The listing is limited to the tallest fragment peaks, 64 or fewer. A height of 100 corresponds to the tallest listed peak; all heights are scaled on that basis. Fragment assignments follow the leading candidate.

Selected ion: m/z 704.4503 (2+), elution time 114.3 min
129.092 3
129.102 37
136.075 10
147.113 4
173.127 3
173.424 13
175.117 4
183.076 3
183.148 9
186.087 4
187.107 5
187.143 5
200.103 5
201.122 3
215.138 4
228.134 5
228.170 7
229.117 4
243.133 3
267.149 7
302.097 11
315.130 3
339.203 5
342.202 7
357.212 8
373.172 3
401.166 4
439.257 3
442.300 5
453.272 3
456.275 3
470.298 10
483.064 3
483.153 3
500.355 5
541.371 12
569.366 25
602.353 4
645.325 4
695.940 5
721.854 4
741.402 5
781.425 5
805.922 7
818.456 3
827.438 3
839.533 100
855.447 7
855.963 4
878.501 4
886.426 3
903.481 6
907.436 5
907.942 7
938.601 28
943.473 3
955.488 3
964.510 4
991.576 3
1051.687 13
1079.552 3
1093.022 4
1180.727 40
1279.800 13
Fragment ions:
m/z 175.117: y1
m/z 500.355: y4
m/z 839.533: y7
m/z 938.601: y8
m/z 1051.687: y9
m/z 1180.727: y10
m/z 1279.800: y11
m/z 228.170: b2
m/z 357.212: b3
m/z 470.298: b4
m/z 569.366: b5
m/z 339.203: b3-H2O
m/z 453.272: b4-NH3
m/z 442.300: a4
m/z 541.371: a5
m/z 695.940: precursor-NH3²⁺
m/z 201.122: int(VE-CO)
m/z 215.138: int(EI-CO)
m/z 229.117: int(VE)
m/z 243.133: int(EI)
m/z 342.202: int(VEI)
m/z 439.257: int(EIVP)
Possible peptides:
  KVEIVPLEVIIR (prob. 99%)
Chemical formula: C66H118N16O17; Calculated mass: 1406.8861 Da; Error: -0.0 ppm; Bond coverage: 7 of 11; Stretches of unproven order: P6-E8, V9-I11

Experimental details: Recorded for this sample: material: cell lysate; treatment: vehicle (DMSO); time: 4 h. Protease for the digest: trypsin. Spectrometer: Orbitrap Fusion.